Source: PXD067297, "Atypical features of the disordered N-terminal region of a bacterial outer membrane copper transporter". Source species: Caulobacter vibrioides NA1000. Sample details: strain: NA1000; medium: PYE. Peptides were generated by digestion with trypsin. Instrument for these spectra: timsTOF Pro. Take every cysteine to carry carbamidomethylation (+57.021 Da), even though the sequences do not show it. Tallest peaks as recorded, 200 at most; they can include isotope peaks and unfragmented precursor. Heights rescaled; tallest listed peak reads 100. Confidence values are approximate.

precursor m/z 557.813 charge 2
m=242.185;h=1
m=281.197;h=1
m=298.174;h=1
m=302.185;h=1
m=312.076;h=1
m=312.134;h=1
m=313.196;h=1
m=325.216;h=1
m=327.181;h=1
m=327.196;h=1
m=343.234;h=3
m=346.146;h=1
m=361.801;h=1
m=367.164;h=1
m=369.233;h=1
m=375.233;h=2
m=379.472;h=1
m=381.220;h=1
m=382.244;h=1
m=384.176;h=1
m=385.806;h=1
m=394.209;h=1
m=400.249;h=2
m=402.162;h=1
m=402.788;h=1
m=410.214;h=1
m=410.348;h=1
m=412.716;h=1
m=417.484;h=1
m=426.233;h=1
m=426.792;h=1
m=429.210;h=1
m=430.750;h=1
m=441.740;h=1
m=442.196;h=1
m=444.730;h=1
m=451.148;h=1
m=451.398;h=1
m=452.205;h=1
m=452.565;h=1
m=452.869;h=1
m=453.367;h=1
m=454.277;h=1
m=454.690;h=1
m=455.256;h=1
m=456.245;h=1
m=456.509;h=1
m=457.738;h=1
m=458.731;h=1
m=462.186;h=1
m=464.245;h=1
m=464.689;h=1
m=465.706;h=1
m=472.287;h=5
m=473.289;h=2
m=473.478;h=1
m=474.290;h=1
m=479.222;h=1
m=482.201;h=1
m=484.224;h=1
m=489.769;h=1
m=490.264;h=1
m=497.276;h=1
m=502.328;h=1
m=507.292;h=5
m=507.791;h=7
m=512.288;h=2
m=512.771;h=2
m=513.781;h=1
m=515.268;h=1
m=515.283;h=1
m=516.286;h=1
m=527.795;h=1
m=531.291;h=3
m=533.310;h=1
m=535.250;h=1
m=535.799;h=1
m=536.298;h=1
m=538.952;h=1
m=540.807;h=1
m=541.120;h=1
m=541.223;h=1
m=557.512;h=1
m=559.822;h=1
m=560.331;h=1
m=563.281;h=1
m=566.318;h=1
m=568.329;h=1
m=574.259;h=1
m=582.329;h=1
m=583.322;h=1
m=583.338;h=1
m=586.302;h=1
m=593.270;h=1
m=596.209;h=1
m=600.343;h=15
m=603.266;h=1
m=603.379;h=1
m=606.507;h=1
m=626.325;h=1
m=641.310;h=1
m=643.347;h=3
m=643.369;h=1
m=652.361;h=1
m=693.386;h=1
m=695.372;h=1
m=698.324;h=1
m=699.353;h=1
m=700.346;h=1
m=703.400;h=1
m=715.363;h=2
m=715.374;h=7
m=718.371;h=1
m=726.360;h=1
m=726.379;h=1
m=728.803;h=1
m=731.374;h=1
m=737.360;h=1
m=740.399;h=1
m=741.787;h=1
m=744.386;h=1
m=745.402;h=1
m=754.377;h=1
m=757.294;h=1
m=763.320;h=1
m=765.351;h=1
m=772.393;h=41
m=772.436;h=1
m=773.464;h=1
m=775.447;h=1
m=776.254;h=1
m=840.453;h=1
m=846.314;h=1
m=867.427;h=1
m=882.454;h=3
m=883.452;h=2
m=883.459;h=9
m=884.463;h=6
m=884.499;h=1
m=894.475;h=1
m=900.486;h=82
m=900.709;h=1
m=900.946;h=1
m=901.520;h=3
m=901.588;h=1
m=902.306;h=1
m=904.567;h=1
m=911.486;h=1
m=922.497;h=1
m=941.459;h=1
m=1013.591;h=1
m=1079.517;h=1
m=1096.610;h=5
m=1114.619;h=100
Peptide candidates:
- TLKGDQPTVR [near certain]
Calculated monoisotopic mass: 1113.6142 Da | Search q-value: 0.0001 | Observed mass: 1113.611 Da
Fragment annotation: internal-LK 242.185 | internal-PTV 298.174 | b3 343.234 | y3 375.233 | b4-H2O 382.244 | b4 400.249 | b8-NH3^2 412.716 | internal-QPTV 426.233 | internal-KGDQ 429.210 | y8-H2O^2 441.740 | internal-DQPT 442.196 | y4-H2O 454.277 | y4-NH3 455.256 | y4 472.287 | y4+i 473.289 | y4+2i 474.290 | b5-H2O 497.276 | y9^2 507.292 | y9^2+i 507.791 | b5 515.283 | y5-H2O 582.329 | y5-NH3 583.322 | y5-H2O+i 583.338 | y5 600.343 | b6-NH3 626.325 | b6 643.347 | y6 715.374 | b7 740.399 | y7-H2O 754.377 | y7 772.393 | y8-NH3 883.459 | y8-NH3+i 884.463 | y8 900.486 | b9-H2O 922.497 | y9 1013.591 | p 1114.619